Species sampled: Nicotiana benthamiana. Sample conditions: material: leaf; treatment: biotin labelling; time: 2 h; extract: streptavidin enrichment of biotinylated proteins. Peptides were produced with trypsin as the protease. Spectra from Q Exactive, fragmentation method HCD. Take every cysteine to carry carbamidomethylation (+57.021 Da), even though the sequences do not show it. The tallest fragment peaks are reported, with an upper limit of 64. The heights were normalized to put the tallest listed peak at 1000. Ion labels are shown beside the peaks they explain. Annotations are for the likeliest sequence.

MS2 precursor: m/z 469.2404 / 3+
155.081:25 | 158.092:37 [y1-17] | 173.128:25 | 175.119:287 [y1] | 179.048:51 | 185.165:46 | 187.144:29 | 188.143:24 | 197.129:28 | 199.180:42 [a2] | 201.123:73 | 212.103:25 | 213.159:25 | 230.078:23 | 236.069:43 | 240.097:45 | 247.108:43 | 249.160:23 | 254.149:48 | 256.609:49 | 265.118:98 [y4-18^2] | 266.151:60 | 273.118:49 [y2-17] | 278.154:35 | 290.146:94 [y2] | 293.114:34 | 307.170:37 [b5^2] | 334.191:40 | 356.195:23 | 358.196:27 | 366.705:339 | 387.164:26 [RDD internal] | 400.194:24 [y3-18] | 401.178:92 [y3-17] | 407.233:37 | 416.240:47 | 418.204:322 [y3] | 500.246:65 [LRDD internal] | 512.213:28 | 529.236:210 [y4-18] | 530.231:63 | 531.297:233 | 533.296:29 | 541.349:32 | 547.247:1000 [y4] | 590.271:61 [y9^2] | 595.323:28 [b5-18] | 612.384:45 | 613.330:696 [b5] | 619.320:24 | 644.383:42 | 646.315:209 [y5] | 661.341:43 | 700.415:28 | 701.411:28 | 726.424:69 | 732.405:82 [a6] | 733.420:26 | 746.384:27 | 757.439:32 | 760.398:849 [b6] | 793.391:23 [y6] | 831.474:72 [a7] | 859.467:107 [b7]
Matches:
#1 LLRDDFVEQDR, 99%
Modifications: none
Elemental formula: C60H96N18O21
Error: -0.3 ppm
Explained intensity: 69%
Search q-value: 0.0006
Precursor neutral mass: 1404.699 Da
Order not fixed by the main ion series: R3-D5